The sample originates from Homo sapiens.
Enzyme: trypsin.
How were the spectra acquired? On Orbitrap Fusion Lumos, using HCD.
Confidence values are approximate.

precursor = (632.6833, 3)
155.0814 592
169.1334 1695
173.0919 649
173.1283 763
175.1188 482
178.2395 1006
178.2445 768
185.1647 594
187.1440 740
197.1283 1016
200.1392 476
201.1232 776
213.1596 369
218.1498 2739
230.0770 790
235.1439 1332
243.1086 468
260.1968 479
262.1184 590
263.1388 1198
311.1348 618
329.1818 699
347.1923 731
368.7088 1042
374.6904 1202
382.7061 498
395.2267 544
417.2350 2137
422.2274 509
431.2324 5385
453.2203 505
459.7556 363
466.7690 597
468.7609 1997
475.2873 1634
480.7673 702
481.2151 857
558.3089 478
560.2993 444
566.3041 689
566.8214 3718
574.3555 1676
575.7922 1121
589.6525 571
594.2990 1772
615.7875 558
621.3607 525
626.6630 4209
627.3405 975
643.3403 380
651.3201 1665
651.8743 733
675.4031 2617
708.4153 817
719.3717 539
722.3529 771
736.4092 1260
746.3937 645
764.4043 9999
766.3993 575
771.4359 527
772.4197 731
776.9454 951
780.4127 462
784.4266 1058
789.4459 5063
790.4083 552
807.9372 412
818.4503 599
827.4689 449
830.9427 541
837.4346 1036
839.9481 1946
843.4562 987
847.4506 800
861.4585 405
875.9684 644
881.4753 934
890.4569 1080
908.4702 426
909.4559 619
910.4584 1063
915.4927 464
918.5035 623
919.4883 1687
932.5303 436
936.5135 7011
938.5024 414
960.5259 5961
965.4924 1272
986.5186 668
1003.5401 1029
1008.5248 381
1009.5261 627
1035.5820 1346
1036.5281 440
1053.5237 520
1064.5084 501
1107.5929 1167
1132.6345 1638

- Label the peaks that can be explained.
  internal PV-CO 169.13
internal PV 197.13
y(2)-H2O 200.14
y(2)-NH3 201.12
y(2) 218.15
b(3) 243.11
internal FN 262.12
y(3)-H2O 329.18
y(3) 347.19
b(8)++ 382.71
y(7)++ 395.23
b(9)-H2O++ 422.23
b(9)++ 431.23
a(5) 453.22
y(8)-H2O++ 459.76
y(8)++ 468.76
y(4) 475.29
b(10)++ 480.77
b(5) 481.22
y(10)-NH3++ 558.31
a(6) 566.30
y(10)++ 566.82
y(5) 574.36
b(6) 594.30
b(7) 651.32
y(12)++ 651.87
y(6) 675.40
y(13)++ 708.42
a(8) 736.41
b(8)-H2O 746.39
b(8) 764.40
y(7)-H2O 771.44
y(7)-NH3 772.42
y(14)++ 776.95
y(7) 789.45
y(15)++ 827.47
b(16)-H2O++ 830.94
b(16)++ 839.95
b(9) 861.46
y(8)-H2O 918.50
y(8)-NH3 919.49
a(10) 932.53
y(8) 936.51
b(10) 960.53
y(9) 1035.58
b(11) 1107.59
y(10) 1132.63

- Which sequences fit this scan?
  GGQTHLGLPVFNTVKEAK
Assignment confidence: very strong, 99%

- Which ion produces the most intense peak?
  mz=764.4043; ion=b(8); description=the first 8 residues (GGQTHLGL), charge 1+

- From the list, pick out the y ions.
  y2, y3, y4, y5, y6, y7, y8, y9, y10, y12, y13, y14 and y15.

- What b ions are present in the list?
  b3, b5, b6, b7, b8, b9, b10, b11 and b16.